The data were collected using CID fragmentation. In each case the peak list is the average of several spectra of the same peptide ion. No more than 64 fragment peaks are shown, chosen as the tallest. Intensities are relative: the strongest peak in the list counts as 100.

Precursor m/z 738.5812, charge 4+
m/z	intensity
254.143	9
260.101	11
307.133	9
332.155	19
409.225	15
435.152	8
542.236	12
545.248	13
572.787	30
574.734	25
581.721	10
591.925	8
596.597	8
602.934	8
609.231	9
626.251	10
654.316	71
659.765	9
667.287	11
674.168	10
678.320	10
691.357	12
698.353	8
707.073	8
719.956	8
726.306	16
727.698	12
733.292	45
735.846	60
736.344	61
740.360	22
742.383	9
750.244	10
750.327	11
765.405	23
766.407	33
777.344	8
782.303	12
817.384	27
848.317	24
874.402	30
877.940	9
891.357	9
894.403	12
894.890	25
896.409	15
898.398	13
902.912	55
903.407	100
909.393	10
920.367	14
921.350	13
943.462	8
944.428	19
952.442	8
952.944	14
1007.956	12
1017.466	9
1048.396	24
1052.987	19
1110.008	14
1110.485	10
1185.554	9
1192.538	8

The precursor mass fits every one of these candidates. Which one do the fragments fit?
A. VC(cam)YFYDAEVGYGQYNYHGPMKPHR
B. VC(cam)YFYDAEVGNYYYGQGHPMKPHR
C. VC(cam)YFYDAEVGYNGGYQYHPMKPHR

VC(cam)YFYDAEVGNYYYGQGHPMKPHR (B). Totals of matched b and y ions: 12 for A, 16 for B and 13 for C.

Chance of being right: 99%
Peak labels:
260.101	b2+
409.225	y3+
545.248	y13+++
572.787	y10++
654.316	y11++
678.320	y17+++
733.292	b5+
735.846	y12++
736.344	y12++ isotope
765.405	y6+
817.384	y13++
848.317	b6+
874.402	y14++
894.403	y15-NH3++
894.890	y15-NH3++ isotope
902.912	y15++
903.407	y15++ isotope
952.442	y16++
952.944	y16++ isotope
1007.956	y17-H2O++
1048.396	b8+
1110.008	y19++